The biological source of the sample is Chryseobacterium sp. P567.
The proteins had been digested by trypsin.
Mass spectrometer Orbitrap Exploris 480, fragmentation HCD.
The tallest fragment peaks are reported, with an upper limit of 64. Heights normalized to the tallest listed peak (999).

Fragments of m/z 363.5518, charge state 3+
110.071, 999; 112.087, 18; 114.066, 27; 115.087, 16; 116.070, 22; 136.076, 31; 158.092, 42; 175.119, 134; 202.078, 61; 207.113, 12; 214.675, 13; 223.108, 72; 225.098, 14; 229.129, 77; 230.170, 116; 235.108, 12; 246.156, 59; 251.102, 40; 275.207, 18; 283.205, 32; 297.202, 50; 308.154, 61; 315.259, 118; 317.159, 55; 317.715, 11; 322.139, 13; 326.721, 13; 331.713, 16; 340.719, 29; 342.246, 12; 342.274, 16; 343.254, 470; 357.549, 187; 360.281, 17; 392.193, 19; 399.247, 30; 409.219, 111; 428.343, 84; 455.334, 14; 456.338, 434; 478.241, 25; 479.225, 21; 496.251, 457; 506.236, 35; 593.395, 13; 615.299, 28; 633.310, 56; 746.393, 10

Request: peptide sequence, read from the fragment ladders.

Precursor m/z = 363.5518, charge = 3+, neutral mass = 1087.634 Da.

From a start of water plus a proton (19.018), the y ions read from the C-terminal end:
y1 175.119: +156.101 = R
y2 246.156: +71.037 = A
y3 409.219: +163.063 = Y
y4 496.251: +87.032 = S
y5 633.310: +137.059 = H
y6 746.393: +113.083 = L/I
Step from the final y ion to the whole peptide (MH+): 342.25 = L/I with the terminal +229.16

With a proton (1.007) as the starting point, the b ladder from the N-terminus reads:
b1 343.254: +342.247 = L/I with the terminal +229.16
b2 456.338: +113.084 = L/I
b3 593.395: +137.057 = H

Matched peptide: (+229.16)-LIHSYAR. Calculated mass: 1087.634 Da. Caveat: nothing in these steps tells L from I.

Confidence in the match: 99%
What each peak is: {"110.071": "imm(H)", "112.087": "imm(R-NH3)", "136.076": "imm(Y)", "158.092": "y1-NH3", "175.119": "y1", "207.113": "int YA-CO", "223.108": "int SY-CO", "225.098": "int HS", "229.129": "y2-NH3", "230.170": "tag ion", "235.108": "int YA", "246.156": "y2", "251.102": "int SY", "297.202": "b3++", "308.154": "y5-H2O++", "315.259": "a1", "317.159": "y5++", "322.139": "int SYA", "331.713": "b4-H2O++", "340.719": "b4++", "343.254": "b1", "357.549": "p-H2O+++", "392.193": "y3-NH3", "409.219": "y3", "428.343": "a2", "456.338": "b2", "478.241": "y4-H2O", "479.225": "y4-NH3", "496.251": "y4", "593.395": "b3", "615.299": "y5-H2O", "633.310": "y5", "746.393": "y6"}